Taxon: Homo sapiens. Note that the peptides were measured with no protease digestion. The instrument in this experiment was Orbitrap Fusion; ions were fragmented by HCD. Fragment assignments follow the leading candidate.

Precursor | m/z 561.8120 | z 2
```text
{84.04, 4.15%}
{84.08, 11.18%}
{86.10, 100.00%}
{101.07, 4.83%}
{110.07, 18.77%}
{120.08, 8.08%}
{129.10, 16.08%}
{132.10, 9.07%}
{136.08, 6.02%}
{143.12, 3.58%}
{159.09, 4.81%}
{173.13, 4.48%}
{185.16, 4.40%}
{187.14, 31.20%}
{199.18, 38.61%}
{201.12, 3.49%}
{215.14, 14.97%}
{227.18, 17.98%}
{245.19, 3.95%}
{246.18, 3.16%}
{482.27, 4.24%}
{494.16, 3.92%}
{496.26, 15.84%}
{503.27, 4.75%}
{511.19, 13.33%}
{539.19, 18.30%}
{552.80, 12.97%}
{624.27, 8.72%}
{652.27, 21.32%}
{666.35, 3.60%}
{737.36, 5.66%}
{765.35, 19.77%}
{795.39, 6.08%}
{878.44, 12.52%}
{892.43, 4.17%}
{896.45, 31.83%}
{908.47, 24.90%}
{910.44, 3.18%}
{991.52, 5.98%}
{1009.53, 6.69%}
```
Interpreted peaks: 132.10 y1, 245.19 y2, 896.45 y8, 1009.53 y9, 227.18 b2, 765.35 b7, 878.44 b8, 991.52 b9, 496.26 b9 2+, 199.18 a2, 737.36 a7, 86.10 immonium L/I, 110.07 immonium H
Top hit: LLDDNGHIIL - 0.99
Mods: none | Theoretical neutral mass: 1121.6081 Da | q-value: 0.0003 | Order taken from the database: D3-H7